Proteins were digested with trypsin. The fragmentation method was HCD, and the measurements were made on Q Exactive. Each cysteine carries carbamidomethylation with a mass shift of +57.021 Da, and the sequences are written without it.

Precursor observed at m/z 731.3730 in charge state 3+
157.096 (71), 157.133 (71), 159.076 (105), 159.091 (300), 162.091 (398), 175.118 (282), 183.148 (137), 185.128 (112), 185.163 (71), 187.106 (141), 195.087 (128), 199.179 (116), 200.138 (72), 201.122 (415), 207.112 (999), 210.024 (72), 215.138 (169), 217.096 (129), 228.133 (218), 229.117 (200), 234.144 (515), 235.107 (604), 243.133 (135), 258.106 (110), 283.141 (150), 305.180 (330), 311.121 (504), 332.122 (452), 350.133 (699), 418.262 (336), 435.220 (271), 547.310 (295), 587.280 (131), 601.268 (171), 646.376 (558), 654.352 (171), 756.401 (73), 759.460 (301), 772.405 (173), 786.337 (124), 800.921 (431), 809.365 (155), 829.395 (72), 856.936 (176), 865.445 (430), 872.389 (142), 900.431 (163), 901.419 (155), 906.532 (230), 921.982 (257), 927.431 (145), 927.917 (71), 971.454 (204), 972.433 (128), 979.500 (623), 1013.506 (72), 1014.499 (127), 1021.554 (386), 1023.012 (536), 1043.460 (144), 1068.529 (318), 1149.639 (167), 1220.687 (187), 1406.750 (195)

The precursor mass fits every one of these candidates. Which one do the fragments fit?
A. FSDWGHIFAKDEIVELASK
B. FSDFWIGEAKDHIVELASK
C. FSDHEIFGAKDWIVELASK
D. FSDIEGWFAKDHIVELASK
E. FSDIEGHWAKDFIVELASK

Answer: E

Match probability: 99%
Fragment assignments:
157.13	internal-LA-28
159.08	internal-AS
159.09	immonium W
185.13	internal-LA
195.09	internal-GH
200.14	internal-AK
201.12	y4-17(2+)
207.11	a2
215.14	internal-IE-28
217.10	b2-18
229.12	internal-DI
234.14	y2
235.11	b2
243.13	internal-IE
305.18	y3
332.12	b3-18
350.13	b3
418.26	y4
547.31	y5
646.38	y6
759.46	y7
772.41	y13(2+)
786.34	b7
800.92	y14(2+)
856.94	y15-17(2+)
865.45	y15(2+)
906.53	y8
921.98	y16(2+)
971.45	b17-17(2+)
972.43	b8
979.50	y17(2+)
1014.50	b18-18(2+)
1021.55	y9
1023.01	y18(2+)
1043.46	b9
1149.64	y10
1220.69	y11
1406.75	y12